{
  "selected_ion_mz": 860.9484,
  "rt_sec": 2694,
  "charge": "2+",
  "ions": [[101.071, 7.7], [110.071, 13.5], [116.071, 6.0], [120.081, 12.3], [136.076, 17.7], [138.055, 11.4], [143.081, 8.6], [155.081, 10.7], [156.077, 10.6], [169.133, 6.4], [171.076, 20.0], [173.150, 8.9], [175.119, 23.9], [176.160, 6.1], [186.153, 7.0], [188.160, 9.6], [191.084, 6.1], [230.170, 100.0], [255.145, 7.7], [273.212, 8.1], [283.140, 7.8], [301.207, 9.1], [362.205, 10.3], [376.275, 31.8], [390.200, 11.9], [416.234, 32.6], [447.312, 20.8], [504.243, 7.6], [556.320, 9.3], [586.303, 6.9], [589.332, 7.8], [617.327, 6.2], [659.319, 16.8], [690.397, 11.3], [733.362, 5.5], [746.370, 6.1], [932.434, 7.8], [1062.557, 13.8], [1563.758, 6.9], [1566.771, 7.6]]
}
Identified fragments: y1 +K[+229.1629] = 376.275, y2 +A = 447.312, y4 +NE = 690.397, b1 +[+229.1629]-C[+57.0215] = 390.200, b3 +GG = 504.243, b4 +L = 617.327, b5 +E = 746.370, b7 +DA = 932.434, a1 = 362.205, a4 = 589.332, tag ion = 230.170
Peptide: [+229.1629]-C[+57.0215]GGLEDAVNEAK[+229.1629] (confidence 0.99)
PTMs: a TMT 6/10/11-plex tag on the N-terminus, carbamidomethylation on C1 and a TMT 6/10/11-plex tag on K12
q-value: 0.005
Source protein: Collagen alpha-1(VI) chain (COL6A1, P12109)
Location: 169-180
Protein's organism: Homo sapiens
Termini: one end was not made by the enzyme
Order taken from the database: D6-A7, N9-E10

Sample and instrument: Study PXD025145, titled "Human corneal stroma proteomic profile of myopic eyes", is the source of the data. Taxonomy: Homo sapiens. Recorded for this sample: run type: fraction series; material: corneal stroma tissue (surgical lenticule); clinical group: myopia; tmt channels: low myopia (3 pools) and high myopia (3 pools); fraction: fraction 2. Proteins were cut into peptides with trypsin. Measured on Q Exactive (HCD).